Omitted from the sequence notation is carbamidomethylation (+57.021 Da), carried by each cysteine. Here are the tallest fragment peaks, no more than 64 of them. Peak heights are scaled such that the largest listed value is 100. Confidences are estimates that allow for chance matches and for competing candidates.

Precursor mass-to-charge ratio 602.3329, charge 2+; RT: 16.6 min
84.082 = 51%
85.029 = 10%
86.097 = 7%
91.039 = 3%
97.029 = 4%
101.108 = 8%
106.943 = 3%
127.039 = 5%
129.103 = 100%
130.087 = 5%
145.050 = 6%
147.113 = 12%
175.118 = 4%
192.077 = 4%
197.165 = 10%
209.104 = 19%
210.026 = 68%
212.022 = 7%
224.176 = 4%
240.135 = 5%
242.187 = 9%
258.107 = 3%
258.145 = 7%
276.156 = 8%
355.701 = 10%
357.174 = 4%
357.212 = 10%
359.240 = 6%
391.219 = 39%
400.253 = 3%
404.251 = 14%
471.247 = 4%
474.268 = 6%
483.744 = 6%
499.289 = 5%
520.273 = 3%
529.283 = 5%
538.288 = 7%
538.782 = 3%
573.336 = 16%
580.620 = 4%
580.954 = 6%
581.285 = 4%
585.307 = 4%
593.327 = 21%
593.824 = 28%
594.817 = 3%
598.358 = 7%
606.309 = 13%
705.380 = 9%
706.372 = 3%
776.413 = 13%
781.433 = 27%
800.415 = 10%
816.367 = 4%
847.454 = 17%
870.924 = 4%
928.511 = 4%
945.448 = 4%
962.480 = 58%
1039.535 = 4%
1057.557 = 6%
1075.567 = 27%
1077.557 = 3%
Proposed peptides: {"KIDAAVSDKEK": "99%"}
Mods: none
Calculated mass: 1202.6507 Da
Error: +0.5 ppm
Bond coverage: 9 of 10
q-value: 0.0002
Source protein: Stromelysin-2 (MMP10, P09238)
Residues whose order the peaks leave open: S7-D8
Fragment annotation: 84.082 = imm. K-NH3; 86.097 = imm. L/I; 101.108 = a1+; 129.103 = y1-H2O+; 130.087 = y1-NH3+; 147.113 = y1+; 224.176 = b2-H2O+; 242.187 = b2+; 258.107 = int. DAA; 258.145 = y2-H2O+; 276.156 = y2+; 357.212 = b3+; 404.251 = y3+; 499.289 = b5+; 520.273 = b10-H2O++; 529.283 = b10++; 538.288 = y10++; 593.327 = p-H2O++; 593.824 = p-NH3++; 598.358 = b6+; 606.309 = y5+; 705.380 = y6+; 776.413 = y7+; 800.415 = b8+; 847.454 = y8+; 928.511 = b9+; 945.448 = y9-NH3+; 962.480 = y9+; 1039.535 = b10-H2O+; 1057.557 = b10+; 1075.567 = y10+

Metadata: Species sampled: Homo sapiens. Label-free proteomic comparison of nasal mucosal tissue from patients with chronic rhinosinusitis and matched non-CRS control subjects, to find differentially expressed proteins linked to epithelial-mesenchymal transition. Only one CRS patient run is present in this deposit. Experimental condition: material: nasal mucosa tissue; clinical group: chronic rhinosinusitis. The peptides result from digestion with trypsin. These are HCD spectra acquired on Q Exactive HF.